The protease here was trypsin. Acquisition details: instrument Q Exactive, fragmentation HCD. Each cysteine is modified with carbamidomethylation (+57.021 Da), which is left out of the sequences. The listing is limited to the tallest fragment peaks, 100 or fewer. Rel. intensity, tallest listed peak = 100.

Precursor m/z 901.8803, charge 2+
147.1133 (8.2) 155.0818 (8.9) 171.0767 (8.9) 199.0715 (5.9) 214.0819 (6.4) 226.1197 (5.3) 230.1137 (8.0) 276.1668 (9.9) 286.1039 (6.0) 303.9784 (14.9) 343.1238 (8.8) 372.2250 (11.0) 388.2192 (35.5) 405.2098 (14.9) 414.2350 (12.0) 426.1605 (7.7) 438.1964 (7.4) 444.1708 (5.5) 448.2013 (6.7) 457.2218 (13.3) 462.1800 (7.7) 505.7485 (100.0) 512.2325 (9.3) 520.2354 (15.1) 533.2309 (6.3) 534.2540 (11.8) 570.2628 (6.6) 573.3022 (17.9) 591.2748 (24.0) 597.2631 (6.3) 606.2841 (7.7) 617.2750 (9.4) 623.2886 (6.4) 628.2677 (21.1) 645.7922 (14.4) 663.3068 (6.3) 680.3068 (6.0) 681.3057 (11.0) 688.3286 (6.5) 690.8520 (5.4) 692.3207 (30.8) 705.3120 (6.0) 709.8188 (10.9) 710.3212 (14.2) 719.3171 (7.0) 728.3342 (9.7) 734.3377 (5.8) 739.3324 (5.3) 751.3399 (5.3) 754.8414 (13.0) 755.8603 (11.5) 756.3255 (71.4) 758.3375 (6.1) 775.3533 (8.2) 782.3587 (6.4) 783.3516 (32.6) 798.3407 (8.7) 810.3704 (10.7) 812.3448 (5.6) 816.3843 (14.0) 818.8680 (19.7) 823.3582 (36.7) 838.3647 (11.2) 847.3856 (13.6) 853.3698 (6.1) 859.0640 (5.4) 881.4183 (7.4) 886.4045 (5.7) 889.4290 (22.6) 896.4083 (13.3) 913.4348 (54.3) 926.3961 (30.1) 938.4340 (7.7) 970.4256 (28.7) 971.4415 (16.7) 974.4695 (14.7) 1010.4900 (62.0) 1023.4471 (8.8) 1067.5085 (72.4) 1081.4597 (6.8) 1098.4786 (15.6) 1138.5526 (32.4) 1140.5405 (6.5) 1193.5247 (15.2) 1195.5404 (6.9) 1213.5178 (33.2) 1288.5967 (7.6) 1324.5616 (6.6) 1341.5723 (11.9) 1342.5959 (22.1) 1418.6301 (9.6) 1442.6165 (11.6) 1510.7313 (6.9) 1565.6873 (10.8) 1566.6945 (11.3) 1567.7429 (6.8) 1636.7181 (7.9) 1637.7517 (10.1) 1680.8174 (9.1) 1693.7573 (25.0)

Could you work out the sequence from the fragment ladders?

The precursor is at m/z 901.8803, its charge is 2+, and its neutral mass is 1801.746 Da.

Series: y; read from: C-terminus; start: water plus a proton (19.018):
y2 276.1668: +257.1490 = a gap consistent with E + K, or R + T
y3 405.2098: +129.0430 = E
y4 520.2354: +115.0256 = D
y5 591.2748: +71.0394 = A
y6 692.3207: +101.0459 = T
y7 823.3582: +131.0375 = M
y8 970.4256: +147.0674 = F
y9 1098.4786: +128.0530 = Q
y10 1213.5178: +115.0392 = D
y11 1341.5723: +128.0545 = Q
y12 1442.6165: +101.0442 = T
What remains between the final y ion and the whole peptide (MH+)? 360.14 = a stretch of undetermined residues

Partial sequence: {360.14}TQDQFMTADE{257.1490}.

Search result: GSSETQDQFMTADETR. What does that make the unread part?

GSSE weighs 360.128, for the gap of 360.14.
TR weighs 257.149, for the gap of 257.1490.
Whole peptide: calculated 1801.742 Da, measured 1801.746.

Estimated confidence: confident, 99%
Fragment assignments: y2 276.17, y3 405.21, y4 520.24, y5 591.27, y6 692.32, y7 823.36, y8 970.43, y9 1098.48, y10 1213.52, y11 1341.57, y12 1442.62, b5 462.18, y9-NH3 1081.46, y11-NH3 1324.56, b3-H2O 214.08, b4-H2O 343.12, b5-H2O 444.17